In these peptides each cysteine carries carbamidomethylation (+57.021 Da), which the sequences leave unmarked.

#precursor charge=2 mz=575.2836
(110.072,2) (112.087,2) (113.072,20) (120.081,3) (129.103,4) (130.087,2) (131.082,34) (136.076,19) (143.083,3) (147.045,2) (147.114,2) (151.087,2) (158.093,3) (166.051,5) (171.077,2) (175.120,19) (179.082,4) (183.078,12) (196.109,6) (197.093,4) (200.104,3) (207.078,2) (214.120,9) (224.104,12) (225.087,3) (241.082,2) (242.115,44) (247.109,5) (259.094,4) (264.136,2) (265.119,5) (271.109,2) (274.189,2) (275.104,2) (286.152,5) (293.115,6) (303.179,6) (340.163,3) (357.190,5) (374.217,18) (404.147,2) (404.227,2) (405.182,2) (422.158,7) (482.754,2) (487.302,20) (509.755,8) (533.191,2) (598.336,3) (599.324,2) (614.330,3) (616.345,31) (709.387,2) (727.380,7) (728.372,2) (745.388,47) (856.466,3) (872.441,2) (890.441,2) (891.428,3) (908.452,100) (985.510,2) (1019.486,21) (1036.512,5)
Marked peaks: 175.120 y1 +R; 303.179 y2 +Q; 374.217 y3 +A; 487.302 y4 +I; 616.345 y5 +E; 745.388 y6 +E; 908.452 y7 +Y; 1036.512 y8 +Q; 242.115 b2 +(ac)-AQ; 405.182 b3 +Y; 158.093 y1-17; 286.152 y2-17; 357.190 y3-17; 598.336 y5-18; 599.324 y5-17; 727.380 y6-18; 890.441 y7-18; 891.428 y7-17; 1019.486 y8-17; 509.755 y8-18(2+); 224.104 b2-18; 225.087 b2-17; 214.120 a2; 200.104 internal-AQ; 241.082 internal-EE-18; 259.094 internal-EE; 265.119 internal-YE-28; 275.104 internal-YE-18; 293.115 internal-YE; 404.147 internal-YEE-18; 422.158 internal-YEE; 112.087 imm(R-17); 136.076 imm(Y)
Peptide: (ac)-AQYEEIAQR (confidence 85%)
Modified residues: acetylation on the N-terminus; Calculated mass: 1148.5462 Da; Share of listed intensity explained: 75%; Bond coverage: 8 of 8; Observed mass: 1148.553 Da

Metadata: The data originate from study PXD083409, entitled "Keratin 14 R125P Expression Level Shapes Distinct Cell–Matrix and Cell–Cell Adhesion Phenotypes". The biological source of the sample is Homo sapiens. Sample conditions: material: integrin adhesion complexes from keratinocytes; time: 72 h culture; extract: DTBP-crosslinked integrin adhesion complex isolation, in-gel trypsin digestion. Proteolysis: trypsin. Spectra from Q Exactive HF.